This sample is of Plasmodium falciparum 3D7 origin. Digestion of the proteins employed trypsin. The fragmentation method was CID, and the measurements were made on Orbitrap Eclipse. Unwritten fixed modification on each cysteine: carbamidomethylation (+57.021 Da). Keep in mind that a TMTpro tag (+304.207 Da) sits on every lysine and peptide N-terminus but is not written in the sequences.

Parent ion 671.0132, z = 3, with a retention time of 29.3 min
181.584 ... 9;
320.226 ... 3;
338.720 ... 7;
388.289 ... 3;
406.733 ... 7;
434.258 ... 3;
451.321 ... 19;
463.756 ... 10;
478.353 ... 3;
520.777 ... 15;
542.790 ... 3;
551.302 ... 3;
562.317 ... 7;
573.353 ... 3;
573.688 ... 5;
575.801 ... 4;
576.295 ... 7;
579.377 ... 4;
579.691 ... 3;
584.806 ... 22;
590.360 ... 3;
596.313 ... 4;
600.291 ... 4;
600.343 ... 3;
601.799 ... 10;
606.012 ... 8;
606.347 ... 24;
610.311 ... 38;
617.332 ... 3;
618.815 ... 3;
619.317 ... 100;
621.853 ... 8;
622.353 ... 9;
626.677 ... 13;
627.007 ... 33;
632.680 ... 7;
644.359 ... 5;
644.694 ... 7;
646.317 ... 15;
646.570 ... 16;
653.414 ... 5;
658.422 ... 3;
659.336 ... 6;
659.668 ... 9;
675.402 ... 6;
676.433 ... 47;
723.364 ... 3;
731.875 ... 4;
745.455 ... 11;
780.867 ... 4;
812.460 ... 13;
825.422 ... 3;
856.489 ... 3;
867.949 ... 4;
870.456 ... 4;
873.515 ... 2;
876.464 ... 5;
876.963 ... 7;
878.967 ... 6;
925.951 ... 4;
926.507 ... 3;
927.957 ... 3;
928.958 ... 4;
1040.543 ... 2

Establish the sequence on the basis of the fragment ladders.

The precursor ion (m/z 671.0132, charge 3+) has a neutral mass of 2010.018 Da.

y ions: C-terminus first, starting mass water plus a proton (19.018):
y1 451.321: +432.303 = K(+304.21)
y2 579.377: +128.056 = Q
y3 676.433: +97.056 = P
Beyond the last y ion, up to the whole peptide (MH+): 1334.59 = a gap, not read here

We read the b series from the N-terminus, starting from a proton (1.007):
b1 434.258: +433.251 = E with the terminal +304.21
b2 562.317: +128.059 = Q
b3 675.402: +113.085 = L/I
b4 812.460: +137.058 = H
b5 926.507: +114.047 = N
b6 1040.543: +114.036 = N

Between the cleavages of b 1040.543 and y 676.433, by the precursor mass: 295.06 = a gap, not read here

Result: EQLHNN[295.06]PQK, incomplete where a mass is shown. L stands for leucine or isoleucine, which have the same mass.

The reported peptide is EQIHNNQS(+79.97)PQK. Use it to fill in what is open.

295.06 Da is QS(+79.97), whose residues add up to 295.057.
Its calculated mass is 2010.018 Da, and the precursor gives 2010.018.

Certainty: firm, 99%
Labelled peaks: {"619.317": "b8-H3PO4 2+", "676.433": "y3", "584.806": "b7 2+", "451.321": "y1", "520.777": "b6 2+", "812.460": "b4", "745.455": "y4-H3PO4", "463.756": "b5 2+", "562.317": "b2", "338.720": "y3 2+", "576.295": "b7-NH3 2+", "406.733": "b4 2+", "675.402": "b3", "731.875": "b10-H3PO4 2+", "579.377": "y2", "575.801": "b7-H2O 2+", "780.867": "b10 2+", "600.291": "y7 2+", "658.422": "y3-H2O", "434.258": "b1", "551.302": "y7-H3PO4 2+", "825.422": "y4-H2O", "926.507": "b5", "873.515": "y5-H3PO4", "1040.543": "b6"}